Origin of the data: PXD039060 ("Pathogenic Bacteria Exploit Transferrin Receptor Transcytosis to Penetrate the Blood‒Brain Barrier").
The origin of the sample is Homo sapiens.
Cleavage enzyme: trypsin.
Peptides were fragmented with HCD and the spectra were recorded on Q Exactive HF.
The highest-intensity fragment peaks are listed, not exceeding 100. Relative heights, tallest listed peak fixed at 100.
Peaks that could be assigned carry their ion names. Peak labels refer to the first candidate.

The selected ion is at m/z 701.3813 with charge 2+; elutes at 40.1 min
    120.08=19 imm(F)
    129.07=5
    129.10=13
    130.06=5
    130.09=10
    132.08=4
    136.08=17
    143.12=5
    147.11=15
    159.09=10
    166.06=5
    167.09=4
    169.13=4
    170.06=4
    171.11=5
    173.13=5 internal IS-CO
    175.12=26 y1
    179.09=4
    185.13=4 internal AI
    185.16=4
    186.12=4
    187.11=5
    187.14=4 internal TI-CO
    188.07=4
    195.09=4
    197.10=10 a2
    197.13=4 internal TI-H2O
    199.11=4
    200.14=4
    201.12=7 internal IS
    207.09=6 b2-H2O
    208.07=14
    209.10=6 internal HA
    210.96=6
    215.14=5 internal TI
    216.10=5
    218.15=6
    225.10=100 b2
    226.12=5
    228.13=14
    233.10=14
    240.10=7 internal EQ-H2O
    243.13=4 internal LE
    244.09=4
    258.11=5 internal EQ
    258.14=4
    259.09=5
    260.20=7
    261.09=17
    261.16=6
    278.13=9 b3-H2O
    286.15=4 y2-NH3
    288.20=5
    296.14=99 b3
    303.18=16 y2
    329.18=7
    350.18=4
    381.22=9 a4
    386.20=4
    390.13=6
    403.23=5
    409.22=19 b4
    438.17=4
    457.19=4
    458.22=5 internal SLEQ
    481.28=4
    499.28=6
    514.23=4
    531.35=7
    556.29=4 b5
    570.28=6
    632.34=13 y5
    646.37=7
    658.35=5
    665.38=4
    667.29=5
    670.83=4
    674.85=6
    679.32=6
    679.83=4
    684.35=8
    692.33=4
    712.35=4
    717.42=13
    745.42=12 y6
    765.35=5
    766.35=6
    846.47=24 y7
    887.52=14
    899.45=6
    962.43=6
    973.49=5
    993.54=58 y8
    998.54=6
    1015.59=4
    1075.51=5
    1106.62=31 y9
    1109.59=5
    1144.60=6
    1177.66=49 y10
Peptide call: SHAIFTISLEQR
Match probability: 0.50
Not ruled out: SHAIFTISIEQR 0.50
Leucine and isoleucine cannot be told apart here.
Observed mass: 1400.748 Da